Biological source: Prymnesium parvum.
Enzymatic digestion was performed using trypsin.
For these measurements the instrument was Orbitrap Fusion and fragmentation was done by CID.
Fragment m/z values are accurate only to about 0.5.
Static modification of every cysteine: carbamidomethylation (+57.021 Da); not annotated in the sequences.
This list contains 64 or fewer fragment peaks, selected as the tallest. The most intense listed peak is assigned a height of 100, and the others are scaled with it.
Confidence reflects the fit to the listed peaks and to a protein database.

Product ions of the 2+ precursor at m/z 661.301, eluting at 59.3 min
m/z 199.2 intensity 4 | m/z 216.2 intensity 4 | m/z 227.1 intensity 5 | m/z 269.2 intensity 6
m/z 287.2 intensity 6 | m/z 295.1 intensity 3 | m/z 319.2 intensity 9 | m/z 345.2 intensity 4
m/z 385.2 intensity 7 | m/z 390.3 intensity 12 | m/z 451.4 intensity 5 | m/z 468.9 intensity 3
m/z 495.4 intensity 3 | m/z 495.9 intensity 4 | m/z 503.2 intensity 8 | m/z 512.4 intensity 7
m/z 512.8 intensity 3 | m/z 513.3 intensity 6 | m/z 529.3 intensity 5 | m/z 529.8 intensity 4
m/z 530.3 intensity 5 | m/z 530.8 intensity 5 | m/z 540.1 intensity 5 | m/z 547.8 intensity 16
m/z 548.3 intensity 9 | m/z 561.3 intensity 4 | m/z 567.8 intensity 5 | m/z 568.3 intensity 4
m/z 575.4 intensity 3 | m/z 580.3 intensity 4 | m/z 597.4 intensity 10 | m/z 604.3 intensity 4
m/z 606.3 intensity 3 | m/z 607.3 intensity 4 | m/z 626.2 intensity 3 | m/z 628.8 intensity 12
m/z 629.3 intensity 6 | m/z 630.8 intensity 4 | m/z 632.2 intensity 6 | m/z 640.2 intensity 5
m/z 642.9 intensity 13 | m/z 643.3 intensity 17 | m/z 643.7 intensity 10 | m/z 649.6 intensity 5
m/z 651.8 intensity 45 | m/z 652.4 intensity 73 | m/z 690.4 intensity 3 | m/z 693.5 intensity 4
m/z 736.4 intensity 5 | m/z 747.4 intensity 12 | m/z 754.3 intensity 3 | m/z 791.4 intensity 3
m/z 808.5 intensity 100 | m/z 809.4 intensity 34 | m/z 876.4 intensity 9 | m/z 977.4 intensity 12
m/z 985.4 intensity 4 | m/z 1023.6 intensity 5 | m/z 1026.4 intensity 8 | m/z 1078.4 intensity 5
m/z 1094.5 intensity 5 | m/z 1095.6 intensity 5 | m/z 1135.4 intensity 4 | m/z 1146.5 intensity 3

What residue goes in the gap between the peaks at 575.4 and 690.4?
Here the gap is 115.0, a match for aspartate (D) with its residue mass of 115.0.

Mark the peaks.
| m/z | ion |
|---|---|
| 216.2 | a2 |
| 319.2 | y3 |
| 345.2 | b3 |
| 390.3 | y4 |
| 503.2 | y5 |
| 568.3 | y11(2+) |
| 575.4 | b5 |
| 632.2 | y6 |
| 652.4 | p-18(2+) |
| 690.4 | b6 |
| 747.4 | y7 |
| 876.4 | y8 |
| 977.4 | y9 |
| 985.4 | b9-18 |
| 1078.4 | y10 |
| 1135.4 | y11 |

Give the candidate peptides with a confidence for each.
  WGTTEDELASGR (99%)

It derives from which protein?
Amine oxidase domain-containing protein (AB1Y20_001516, A0AB34K8K3), residues 473 to 484.

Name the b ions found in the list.
b3, b5 and b6.

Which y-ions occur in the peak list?
y3, y4, y5, y6, y7, y8, y9, y10 and y11.

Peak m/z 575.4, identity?
m/z 575.4 = b5; the first 5 residues (WGTTE), charge 1+.